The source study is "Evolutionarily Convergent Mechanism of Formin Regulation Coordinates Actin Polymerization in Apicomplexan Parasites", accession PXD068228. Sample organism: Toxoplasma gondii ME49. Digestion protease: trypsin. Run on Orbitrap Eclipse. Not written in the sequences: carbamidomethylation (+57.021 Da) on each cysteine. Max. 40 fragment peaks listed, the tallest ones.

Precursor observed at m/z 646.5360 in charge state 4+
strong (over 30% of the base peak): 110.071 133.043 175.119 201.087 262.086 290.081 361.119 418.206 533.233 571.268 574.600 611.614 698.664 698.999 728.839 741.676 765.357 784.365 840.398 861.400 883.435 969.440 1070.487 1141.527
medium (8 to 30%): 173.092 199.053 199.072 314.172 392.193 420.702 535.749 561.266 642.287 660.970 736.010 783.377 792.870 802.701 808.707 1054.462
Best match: CEAELMQHQSEVATEGHLDQDR [secure, 99%]
Elemental formula: C103H163N33O41S2; Monoisotopic mass: 2582.1126 Da; Share of listed intensity explained: 82%; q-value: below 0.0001; Source protein: Myb family DNA-binding domain-containing protein (TGME49_275480, S8GDA5); Precursor neutral mass: 2582.115 Da
Ions assigned: 175.119 -> y1, 418.206 -> y3, 533.233 -> y4, 783.377 -> y6, 392.193 -> y6^2, 840.398 -> y7, 420.702 -> y7^2, 969.440 -> y8, 1070.487 -> y9, 535.749 -> y9^2, 1141.527 -> y10, 571.268 -> y10^2, 728.839 -> y13^2, 792.870 -> y14^2, 861.400 -> y15^2, 574.600 -> y15^3, 660.970 -> y17^3, 698.664 -> y18^3, 741.676 -> y19^3, 765.357 -> y20^3, 290.081 -> b2, 361.119 -> b3, 133.043 -> a1, 262.086 -> a2, 642.287 -> p-NH3^4, 173.092 -> int AT, 201.087 -> int EA, 314.172 -> int AEL, 110.071 -> immonium H, 698.999 -> y18^3 iso1